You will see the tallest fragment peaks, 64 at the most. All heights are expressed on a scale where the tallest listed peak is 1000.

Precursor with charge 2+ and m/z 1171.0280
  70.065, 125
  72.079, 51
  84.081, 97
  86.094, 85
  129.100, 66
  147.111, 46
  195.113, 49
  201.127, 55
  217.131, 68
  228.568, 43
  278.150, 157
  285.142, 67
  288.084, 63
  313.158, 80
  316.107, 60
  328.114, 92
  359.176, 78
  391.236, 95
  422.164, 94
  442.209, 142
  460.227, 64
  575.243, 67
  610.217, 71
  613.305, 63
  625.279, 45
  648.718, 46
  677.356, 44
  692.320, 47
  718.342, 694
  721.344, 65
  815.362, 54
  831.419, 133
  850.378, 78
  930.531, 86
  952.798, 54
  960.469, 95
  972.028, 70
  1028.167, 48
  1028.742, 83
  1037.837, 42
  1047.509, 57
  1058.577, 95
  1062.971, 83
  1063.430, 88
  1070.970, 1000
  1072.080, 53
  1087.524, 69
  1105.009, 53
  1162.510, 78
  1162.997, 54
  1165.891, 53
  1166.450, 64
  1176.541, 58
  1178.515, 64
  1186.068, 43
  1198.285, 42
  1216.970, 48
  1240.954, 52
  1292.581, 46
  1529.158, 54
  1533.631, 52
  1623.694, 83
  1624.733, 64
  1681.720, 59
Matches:
1. TVPFNTDQFDESEIPDDIMK, 99%
Error: -2.3 ppm
Species: Haloferax mediterranei
Precursor neutral mass: 2340.041 Da
Order not fixed by the main ion series: T1-V2, P3-T6, D7-D10, P15-D17
Matched peaks:
| m/z | ion |
|---|---|
| 70.07 | imm(P) |
| 72.08 | imm(V) |
| 84.08 | imm(K-NH3) |
| 86.09 | imm(L/I) |
| 129.10 | y1-H2O |
| 147.11 | y1 |
| 201.13 | b2 |
| 278.15 | y2 |
| 328.11 | internal PDD |
| 391.24 | y3 |
| 575.24 | internal PFNTD |
| 718.34 | y6 |
| 831.42 | y7 |
| 960.47 | y8 |
| 1047.51 | y9 |
| 1070.97 | y18(2+) |
| 1162.51 | prec-NH3(2+) |
| 1176.54 | y10 |
| 1623.69 | b14 |
| 1681.72 | y14 |

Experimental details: This sample is of Haloferax mediterranei ATCC 33500 origin. Sample conditions: strain: R-4 (ATCC 33500); material: membrane fraction (detergent micelles); genotype: wild type; treatment: anaerobic with 50 mM nitrate (denitrifying); time: 6 days anaerobic incubation; medium: 20% salt water with 0.5% yeast extract; extract: Triton X-100 solubilised membrane proteins; method: reversed-phase peptide LC, positive ESI QTOF, Auto MS/MS. Protein cleavage by trypsin. Peptides were fragmented with CID.